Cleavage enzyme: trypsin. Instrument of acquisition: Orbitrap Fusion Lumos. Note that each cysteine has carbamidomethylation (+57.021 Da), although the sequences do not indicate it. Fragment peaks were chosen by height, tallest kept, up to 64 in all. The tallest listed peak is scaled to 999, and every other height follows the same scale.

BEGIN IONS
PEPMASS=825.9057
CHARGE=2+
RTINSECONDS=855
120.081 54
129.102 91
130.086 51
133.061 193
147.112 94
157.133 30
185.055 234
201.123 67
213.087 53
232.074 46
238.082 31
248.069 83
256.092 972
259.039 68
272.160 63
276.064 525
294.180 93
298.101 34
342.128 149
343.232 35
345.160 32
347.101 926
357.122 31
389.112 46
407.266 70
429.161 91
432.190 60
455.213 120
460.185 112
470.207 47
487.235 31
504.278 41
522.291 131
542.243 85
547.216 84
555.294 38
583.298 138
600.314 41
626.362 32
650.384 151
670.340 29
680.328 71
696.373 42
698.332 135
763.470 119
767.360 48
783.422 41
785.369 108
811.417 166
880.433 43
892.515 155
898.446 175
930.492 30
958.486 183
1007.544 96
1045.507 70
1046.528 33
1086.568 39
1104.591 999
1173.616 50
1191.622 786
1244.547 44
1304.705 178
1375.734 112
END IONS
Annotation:
147.11,y1
294.18,y2
407.27,y3
522.29,y4
650.38,y5
763.47,y6
892.52,y7
1007.54,y8
504.28,y8++
1104.59,y9
1191.62,y10
1304.71,y11
1375.73,y12
276.06,b2
347.10,b3
460.19,b4
547.22,b5
1244.55,b11
129.10,y1-H2O
130.09,y1-NH3
1173.62,y10-H2O
248.07,a2
432.19,a4
201.12,internal LS
213.09,internal PD
232.07,internal CA
272.16,internal ALS
342.13,internal PDE
345.16,internal CAL
429.16,internal SPDE
455.21,internal PDEL
698.33,internal PDELKD
120.08,imm F
Likeliest peptide: DCALSPDELKDLFK
Confidence: 99%
Molecular formula: C72H115N17O25S; Calculated mass: 1649.7971 Da; Bonds covered: 12 of 13; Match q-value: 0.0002; Precursor neutral mass: 1649.797 Da; Order taken from the database: D1-C2